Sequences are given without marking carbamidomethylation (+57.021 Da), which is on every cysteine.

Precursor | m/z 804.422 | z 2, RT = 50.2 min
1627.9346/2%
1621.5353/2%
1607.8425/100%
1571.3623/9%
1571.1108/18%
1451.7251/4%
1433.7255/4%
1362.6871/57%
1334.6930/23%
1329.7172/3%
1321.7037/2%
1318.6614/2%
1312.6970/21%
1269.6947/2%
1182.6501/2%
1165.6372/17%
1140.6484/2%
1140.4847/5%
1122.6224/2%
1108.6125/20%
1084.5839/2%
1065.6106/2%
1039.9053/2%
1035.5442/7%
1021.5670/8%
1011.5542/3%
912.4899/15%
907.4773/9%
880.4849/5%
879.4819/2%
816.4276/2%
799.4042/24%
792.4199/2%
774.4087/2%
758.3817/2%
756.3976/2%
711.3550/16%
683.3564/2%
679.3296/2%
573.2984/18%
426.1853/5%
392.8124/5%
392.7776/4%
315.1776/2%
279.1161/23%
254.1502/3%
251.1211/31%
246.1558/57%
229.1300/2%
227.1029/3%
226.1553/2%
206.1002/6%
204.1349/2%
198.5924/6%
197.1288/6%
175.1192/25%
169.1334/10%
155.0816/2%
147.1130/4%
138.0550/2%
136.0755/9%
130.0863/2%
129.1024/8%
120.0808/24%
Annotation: y1 (175.1192), y2 (246.1558), y5 (573.2984), y7 (816.4276), y11 (1182.6501), y12 (1329.7172), b2 (279.1161), b3 (426.1853), b6 (679.3296), b7 (792.4199), b9 (1035.5442), b12 (1362.6871), b13 (1433.7255), y2-17 (229.1300), y7-17 (799.4042), y8-17 (912.4899), y9-17 (1011.5542), y10-17 (1108.6125), y11-17 (1165.6372), y12-17 (1312.6970), b7-18 (774.4087), a2 (251.1211), a12 (1334.6930), p (1607.8425), internal GP (155.0816), internal PV-28 (169.1334), internal PV (197.1288), internal GPV (254.1502), imm F (120.0808)
Best candidate: MFFGPVISRPTEAR
Assignment confidence: almost certain
Not ruled out: none
Modified residues: none | Molecular formula: C73H114N20O19S | Explained intensity: 76% | Bonds covered: 7 of 13 | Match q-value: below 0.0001 | Protein: EF-hand domain-containing protein (A0A5K4FCA5) | Position in protein: 373-386 | Species: Schistosoma mansoni | Residues whose order the peaks leave open: M1-F2, G4-V6, S8-R9, P10-E12

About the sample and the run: Origin (species): Schistosoma mansoni. Conditions of this sample: material: esophageal fragment; time: adult, 45 days after mouse infection. Cleavage enzyme: trypsin.